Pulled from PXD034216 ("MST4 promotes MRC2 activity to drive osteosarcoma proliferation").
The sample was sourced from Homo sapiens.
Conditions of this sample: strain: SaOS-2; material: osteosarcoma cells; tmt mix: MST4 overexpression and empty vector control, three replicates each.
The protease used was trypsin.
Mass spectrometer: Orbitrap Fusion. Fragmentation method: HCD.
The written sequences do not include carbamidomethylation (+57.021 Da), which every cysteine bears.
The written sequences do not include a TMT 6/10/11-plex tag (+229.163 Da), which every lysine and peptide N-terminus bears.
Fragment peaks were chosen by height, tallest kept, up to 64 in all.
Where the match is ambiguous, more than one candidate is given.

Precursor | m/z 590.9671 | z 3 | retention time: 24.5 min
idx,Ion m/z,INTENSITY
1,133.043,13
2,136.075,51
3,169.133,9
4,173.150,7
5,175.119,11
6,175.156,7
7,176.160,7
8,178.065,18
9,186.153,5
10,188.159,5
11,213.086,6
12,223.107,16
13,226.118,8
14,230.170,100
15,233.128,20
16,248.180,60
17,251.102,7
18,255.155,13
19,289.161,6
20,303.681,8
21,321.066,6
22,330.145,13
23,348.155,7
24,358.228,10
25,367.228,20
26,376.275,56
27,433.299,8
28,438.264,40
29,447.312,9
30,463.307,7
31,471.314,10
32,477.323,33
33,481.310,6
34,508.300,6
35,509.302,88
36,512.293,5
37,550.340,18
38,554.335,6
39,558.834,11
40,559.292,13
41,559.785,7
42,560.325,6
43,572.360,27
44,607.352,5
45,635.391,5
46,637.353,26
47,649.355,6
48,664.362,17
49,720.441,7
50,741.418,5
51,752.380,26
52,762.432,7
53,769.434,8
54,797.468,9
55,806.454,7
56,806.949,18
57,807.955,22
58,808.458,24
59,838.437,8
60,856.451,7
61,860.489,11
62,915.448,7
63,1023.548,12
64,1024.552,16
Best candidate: HAAPYSYDCTK (0.99)
Modifications: only the fixed ones; Formula: C73[13C]8H121N17[15N]2O23S; Intensity explained: 50%; Bond coverage: 9 of 10; From protein: Forkhead box protein C2 (FOXC2, Q99958); Residues: 490-500; Precursor neutral mass: 1769.879 Da; Residues whose order the peaks leave open: Y5-S6
Assigned peaks: 376.275 = y1 +K | 477.323 = y2 +T | 637.353 = y3 +C | 752.380 = y4 +D | 915.448 = y5 +Y | 367.228 = b1 +H | 438.264 = b2 +A | 509.302 = b3 +A | 255.155 = b3^2 | 303.681 = b4^2 +P | 856.451 = b6 +YS | 838.437 = b6-H2O | 481.310 = a3 | 330.145 = internal-PYS-H2O | 348.155 = internal-PYS | 133.043 = immonium C(cam) | 136.075 = immonium Y | 230.170 = intact tag